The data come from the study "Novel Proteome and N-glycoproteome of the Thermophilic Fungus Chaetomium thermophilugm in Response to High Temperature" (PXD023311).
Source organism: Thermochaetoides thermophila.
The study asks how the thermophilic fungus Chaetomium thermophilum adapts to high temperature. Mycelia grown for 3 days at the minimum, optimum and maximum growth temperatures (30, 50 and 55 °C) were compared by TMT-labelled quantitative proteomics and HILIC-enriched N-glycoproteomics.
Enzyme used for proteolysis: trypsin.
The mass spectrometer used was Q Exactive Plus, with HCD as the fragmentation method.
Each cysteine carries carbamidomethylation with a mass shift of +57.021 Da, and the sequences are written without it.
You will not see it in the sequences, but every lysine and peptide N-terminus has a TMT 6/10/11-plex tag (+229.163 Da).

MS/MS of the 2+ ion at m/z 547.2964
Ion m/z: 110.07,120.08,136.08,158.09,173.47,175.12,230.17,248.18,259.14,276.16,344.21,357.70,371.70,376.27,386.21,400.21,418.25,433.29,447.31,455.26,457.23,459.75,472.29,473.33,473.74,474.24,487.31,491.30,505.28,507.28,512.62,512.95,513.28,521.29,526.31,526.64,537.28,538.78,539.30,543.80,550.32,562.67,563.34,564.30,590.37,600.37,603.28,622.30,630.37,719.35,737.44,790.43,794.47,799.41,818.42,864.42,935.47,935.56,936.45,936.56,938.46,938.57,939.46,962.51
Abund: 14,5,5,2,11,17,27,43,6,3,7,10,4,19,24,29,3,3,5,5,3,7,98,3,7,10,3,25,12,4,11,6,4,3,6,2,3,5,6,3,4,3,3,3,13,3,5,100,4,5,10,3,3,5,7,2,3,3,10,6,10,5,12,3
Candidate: NYDPVTR
Match probability: 99%
Lower-ranked matches: none
Modifications: only the fixed ones
Formula: C45[13C]4H77N12[15N]O15
Theoretical neutral mass: 1092.5767 Da
Precursor error: +1.4 ppm
Share of listed intensity explained: 42%
Bond coverage: 6 of 6
Organism: Chaetomium thermophilum
Order taken from the database: none
Annotated peaks: y1 = 175.12; y4 = 472.29; b1 = 344.21; b2 = 507.28; b3 = 622.30; b4 = 719.35; b5 = 818.42; y1-NH3 = 158.09; y2-NH3 = 259.14; y4-NH3 = 455.26; a5 = 790.43; p-NH3++ = 538.78; immonium Y = 136.08; intact tag = 230.17